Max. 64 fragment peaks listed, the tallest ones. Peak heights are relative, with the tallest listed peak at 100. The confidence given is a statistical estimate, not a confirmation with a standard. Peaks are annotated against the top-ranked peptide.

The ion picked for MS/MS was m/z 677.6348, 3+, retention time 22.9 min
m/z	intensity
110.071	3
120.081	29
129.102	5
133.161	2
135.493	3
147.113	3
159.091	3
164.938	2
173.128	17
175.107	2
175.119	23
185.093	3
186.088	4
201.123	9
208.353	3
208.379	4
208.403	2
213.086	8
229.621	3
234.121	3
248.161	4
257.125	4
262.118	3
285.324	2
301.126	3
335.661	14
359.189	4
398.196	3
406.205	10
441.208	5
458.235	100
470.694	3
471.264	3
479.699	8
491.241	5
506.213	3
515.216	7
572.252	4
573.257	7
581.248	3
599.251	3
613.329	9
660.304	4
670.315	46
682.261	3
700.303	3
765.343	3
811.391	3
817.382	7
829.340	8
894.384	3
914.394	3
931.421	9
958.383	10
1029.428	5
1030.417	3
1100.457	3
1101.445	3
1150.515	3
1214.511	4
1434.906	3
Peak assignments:
mz,ion
458.235,y_4
670.315,y_6
120.081,immonium F
175.119,y_1
173.128,a_2
335.661,y_6++
958.383,b_8
201.123,b_2
931.421,y_8
213.086,int. PD
479.699,b_8++
829.340,b_7
573.257,y_5
515.216,b_9++
817.382,y_7
1029.428,b_9
441.208,y_4-NH3
186.088,int. AN
572.252,b_5
257.125,int. AAN
1214.511,b_11
229.621,y_4++
700.303,b_6
1100.457,b_10
470.694,b_8-H2O++
262.118,int. NF
506.213,b_9-H2O++
110.071,immonium H
599.251,b_11-NH3++
914.394,y_8-NH3
234.121,int. NF-CO
185.093,int. PD-CO
1150.515,b_11-CH4SO
Proposed peptide: TVSHM(ox)QEEAANFPDPADR, 99%
Mods: oxidation on M5
Chemical formula: C84H127N25O32S
Calculated monoisotopic mass: 2029.8800 Da
Precursor mass error: +1.3 ppm
Precursor neutral mass: 2029.883 Da
Residues the ladder does not order: T1-V2, S3-M5, P15-D17

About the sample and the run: Cleavage enzyme: trypsin. Instrument: Q Exactive, HCD.